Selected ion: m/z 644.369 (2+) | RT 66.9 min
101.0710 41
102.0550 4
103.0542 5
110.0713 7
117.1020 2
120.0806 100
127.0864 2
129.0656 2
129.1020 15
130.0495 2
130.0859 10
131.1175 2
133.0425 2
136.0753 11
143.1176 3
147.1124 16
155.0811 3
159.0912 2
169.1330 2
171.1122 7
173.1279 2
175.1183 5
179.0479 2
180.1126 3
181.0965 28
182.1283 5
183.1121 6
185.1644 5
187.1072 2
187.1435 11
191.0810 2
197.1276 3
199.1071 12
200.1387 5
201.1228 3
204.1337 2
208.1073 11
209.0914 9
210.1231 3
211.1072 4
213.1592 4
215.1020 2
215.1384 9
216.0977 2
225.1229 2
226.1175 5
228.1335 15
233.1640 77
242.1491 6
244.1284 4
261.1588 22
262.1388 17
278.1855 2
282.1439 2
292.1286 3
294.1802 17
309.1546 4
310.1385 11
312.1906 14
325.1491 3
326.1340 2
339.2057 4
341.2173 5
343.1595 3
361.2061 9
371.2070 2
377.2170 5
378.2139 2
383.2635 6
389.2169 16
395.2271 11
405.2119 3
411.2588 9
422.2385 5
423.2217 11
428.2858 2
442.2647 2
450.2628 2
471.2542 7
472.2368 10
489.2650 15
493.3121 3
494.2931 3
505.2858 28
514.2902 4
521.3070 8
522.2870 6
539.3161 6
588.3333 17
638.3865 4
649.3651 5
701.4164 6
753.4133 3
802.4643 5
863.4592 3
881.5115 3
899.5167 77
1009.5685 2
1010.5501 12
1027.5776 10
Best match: FIQPTLVQVDK
Confidence in the match: 99%
Monoisotopic mass: 1286.7234 Da; Matched intensity: 77%; Bond coverage: 9 of 10; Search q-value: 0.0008; From protein: Multifunctional fusion protein (Bma-alh-6, A0A0J9Y7J2); Residues: 435-445; Cleavage: one end was not made by the enzyme; Residues the ladder does not order: F1-I2
Assignments:
- 101.0710: imm(Q)
- 120.0806: imm(F)
- 129.1020: y1-H2O
- 130.0859: y1-NH3
- 147.1124: y1
- 171.1122: internal PT-CO
- 181.0965: internal PT-H2O
- 185.1644: internal LV-CO
- 187.1072: internal VD-CO
- 187.1435: internal TL-CO
- 197.1276: internal TL-H2O
- 199.1071: internal PT
- 200.1387: internal VQ-CO
- 213.1592: internal LV
- 215.1020: internal VD
- 215.1384: internal TL
- 226.1175: internal QP
- 228.1335: internal VQ
- 233.1640: a2
- 242.1491: internal IQ
- 244.1284: y2-H2O
- 261.1588: b2
- 262.1388: y2
- 294.1802: internal PTL-H2O
- 312.1906: internal PTL
- 341.2173: internal LVQ
- 343.1595: internal QVD
- 361.2061: y3
- 371.2070: b3-H2O
- 389.2169: b3
- 411.2588: internal PTLV
- 442.2647: internal TLVQ
- 450.2628: y8 2+
- 471.2542: y4-H2O
- 472.2368: y4-NH3
- 489.2650: y4
- 505.2858: y9-H2O 2+
- 514.2902: y9 2+
- 539.3161: internal PTLVQ
- 588.3333: y5
- 638.3865: internal PTLVQV
- 701.4164: y6
- 802.4643: y7
- 881.5115: y8-H2O
- 899.5167: y8
- 1009.5685: b9-NH3
- 1010.5501: y9-NH3
- 1027.5776: y9

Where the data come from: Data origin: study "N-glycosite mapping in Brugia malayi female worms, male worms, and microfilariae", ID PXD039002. The origin of the sample is Brugia malayi. The sample: material: microfilariae; time: microfilariae; treatment: PNGase F deglycosylation in 18O water; extract: total tryptic peptides (no enrichment). The sample was digested using trypsin. Fragmentation: HCD; instrument: Q Exactive.